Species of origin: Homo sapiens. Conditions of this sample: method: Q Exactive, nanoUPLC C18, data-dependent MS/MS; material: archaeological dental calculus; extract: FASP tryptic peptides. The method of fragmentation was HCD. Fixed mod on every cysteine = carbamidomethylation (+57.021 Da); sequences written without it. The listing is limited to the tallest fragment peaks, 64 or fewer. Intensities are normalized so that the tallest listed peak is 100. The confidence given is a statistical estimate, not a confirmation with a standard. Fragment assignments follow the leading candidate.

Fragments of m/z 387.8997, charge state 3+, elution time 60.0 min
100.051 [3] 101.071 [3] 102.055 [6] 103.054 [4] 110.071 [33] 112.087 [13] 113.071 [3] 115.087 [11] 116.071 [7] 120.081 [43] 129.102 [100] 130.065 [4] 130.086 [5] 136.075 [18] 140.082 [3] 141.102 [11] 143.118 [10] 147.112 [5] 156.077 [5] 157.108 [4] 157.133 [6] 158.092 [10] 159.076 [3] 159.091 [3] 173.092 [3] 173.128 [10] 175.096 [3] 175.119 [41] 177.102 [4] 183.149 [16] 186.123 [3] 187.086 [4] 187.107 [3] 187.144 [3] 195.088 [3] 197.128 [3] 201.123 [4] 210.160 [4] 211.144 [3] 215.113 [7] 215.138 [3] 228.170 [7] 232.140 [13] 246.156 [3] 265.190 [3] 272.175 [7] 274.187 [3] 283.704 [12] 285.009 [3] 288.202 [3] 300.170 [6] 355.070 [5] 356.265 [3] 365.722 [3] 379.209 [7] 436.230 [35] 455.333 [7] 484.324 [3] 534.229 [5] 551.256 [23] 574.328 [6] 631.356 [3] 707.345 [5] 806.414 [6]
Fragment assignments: 112.087 -> immonium R-NH3, 120.081 -> immonium F, 157.108 -> y1-H2O, 158.092 -> y1-NH3, 175.119 -> y1, 210.160 -> b2-H2O, 211.144 -> b2-NH3, 215.113 -> y2-NH3, 228.170 -> b2, 232.140 -> y2, 356.265 -> b3, 379.209 -> y3, 436.230 -> y4, 455.333 -> b4, 534.229 -> y5-NH3, 551.256 -> y5, 707.345 -> y7, 806.414 -> y8
Peptide matches:
* KVKVGVN[+0.9840]GFGR | confident, 99%
Chemical formula: C52H88N16O14
Precursor error: +9.2 ppm
Share of listed intensity explained: 39%
Precursor neutral mass: 1160.677 Da
Order taken from the database: K1-V2, G5-V6